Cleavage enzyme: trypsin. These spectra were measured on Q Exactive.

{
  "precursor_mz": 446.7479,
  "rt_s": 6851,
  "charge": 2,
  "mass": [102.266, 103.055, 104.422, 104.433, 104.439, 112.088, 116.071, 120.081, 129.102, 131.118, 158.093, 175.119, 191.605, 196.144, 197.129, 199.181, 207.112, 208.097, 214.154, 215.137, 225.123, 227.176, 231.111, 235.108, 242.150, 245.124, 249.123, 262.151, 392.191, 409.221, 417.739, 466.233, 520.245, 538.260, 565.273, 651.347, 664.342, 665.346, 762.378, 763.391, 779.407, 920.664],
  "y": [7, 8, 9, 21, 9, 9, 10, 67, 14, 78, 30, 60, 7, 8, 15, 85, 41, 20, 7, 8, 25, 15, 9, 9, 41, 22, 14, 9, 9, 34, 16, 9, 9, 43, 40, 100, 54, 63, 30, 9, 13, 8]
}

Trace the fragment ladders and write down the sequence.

The neutral mass calculated from the precursor m/z 446.7479 and charge 2+ is 891.481 Da.

From the C-terminus, the y series, with water plus one proton (19.018) as its origin:
y1 175.119: +156.101 = R
y2 262.151: +87.032 = S
y3 409.221: +147.070 = F
y4 538.260: +129.039 = E
y5 651.347: +113.087 = L/I
y6 779.407: +128.060 = Q
From: last y ion; to: whole peptide (MH+); difference: 113.08 = L/I

The peptide assignment is LQIEFSR, for which the calculated mass is 891.481 Da. The mass differences alone cannot distinguish L from I.

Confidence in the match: 0.99
Assigned peaks: [(175.12, "y1"), (262.15, "y2"), (409.22, "y3"), (538.26, "y4"), (651.35, "y5"), (779.41, "y6"), (242.15, "b2"), (158.09, "y1-NH3"), (245.12, "y2-NH3"), (392.19, "y3-NH3"), (520.25, "y4-H2O"), (762.38, "y6-NH3"), (225.12, "b2-NH3"), (214.15, "a2"), (207.11, "int(FS-CO)"), (235.11, "int(FS)"), (112.09, "Imm-R-NH3"), (120.08, "Imm-F")]